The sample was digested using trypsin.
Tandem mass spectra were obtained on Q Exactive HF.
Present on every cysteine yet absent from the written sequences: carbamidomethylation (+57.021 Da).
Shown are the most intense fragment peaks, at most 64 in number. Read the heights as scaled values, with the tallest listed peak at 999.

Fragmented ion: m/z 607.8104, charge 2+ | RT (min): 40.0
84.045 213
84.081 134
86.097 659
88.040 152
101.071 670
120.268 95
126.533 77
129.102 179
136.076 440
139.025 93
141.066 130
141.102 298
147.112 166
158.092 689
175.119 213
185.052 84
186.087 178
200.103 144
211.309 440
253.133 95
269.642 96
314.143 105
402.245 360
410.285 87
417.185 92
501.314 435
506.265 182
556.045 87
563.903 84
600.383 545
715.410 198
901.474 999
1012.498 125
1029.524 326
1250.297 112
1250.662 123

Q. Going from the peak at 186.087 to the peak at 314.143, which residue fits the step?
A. Gap of 128.056 observed, consistent with residue mass 128.059 for glutamine (Q).

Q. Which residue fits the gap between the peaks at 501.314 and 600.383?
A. Delta = 99.069; match: valine (V) (residue mass 99.068).

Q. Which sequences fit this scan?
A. NAQGEDVVAGVR
Reliability: 0.99

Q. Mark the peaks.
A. 84.045 (immonium E-H2O), 88.040 (immonium D), 101.071 (immonium Q), 158.092 (a2), 175.119 (y1), 186.087 (b2), 200.103 (int. AQ), 314.143 (b3), 402.245 (y4), 501.314 (y5), 506.265 (y10-H2O(2+)), 600.383 (y6), 715.410 (y7), 901.474 (y9), 1012.498 (y10-NH3), 1029.524 (y10)